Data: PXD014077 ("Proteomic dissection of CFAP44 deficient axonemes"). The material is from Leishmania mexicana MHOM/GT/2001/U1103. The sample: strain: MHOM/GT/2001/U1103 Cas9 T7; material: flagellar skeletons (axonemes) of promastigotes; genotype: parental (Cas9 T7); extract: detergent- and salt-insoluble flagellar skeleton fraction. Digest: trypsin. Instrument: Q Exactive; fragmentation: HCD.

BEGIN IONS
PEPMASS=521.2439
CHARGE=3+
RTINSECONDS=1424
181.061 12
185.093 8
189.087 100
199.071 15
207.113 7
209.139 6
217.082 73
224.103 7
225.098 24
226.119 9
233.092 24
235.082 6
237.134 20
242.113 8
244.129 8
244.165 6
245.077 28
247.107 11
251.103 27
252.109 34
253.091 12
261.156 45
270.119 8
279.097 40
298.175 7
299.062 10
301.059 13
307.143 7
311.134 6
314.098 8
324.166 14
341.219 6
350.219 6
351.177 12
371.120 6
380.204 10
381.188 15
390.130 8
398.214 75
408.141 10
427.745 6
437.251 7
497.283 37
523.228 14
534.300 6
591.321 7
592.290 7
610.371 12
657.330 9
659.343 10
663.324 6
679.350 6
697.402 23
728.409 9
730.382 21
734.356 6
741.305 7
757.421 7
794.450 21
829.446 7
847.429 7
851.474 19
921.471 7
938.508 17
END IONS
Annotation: y2 +NK at 261.156, y3 +H at 398.214, y4 +V at 497.283, y5 +I at 610.371, y6 +S at 697.402, y7 +P at 794.450, y8 +G at 851.474, y9 +S at 938.508, b2 +SE at 217.082, y2-NH3 at 244.129, y3-H2O at 380.204, y3-NH3 at 381.188, y9-NH3 at 921.471, b2-H2O at 199.071, a2 at 189.087, int(PS) at 185.093, int(VH-CO) at 209.139, int(SGP-H2O) at 224.103, int(VH) at 237.134, int(SGP) at 242.113, int(DE) at 245.077, int(YD-CO) at 251.103, int(HN) at 252.109, int(YD) at 279.097, int(PSI) at 298.175, int(IVH) at 350.219, int(VHN) at 351.177, int(EYD-H2O) at 390.130, int(EYD) at 408.141, int(SIVH) at 437.251, int(PSIVH) at 534.300
Interpretation: SEYDESGPSIVHNK
ID confidence: 0.99
Other candidates: none
Molecular formula: C66H100N18O26; Theoretical neutral mass: 1560.7056 Da; Mass error: +2.7 ppm; Explained intensity: 69%; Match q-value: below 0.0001; Protein match: Actin (LMXM_04_1230, E9AKA4); Residues the ladder does not order: S1-E2, Y3-E5, N13-K14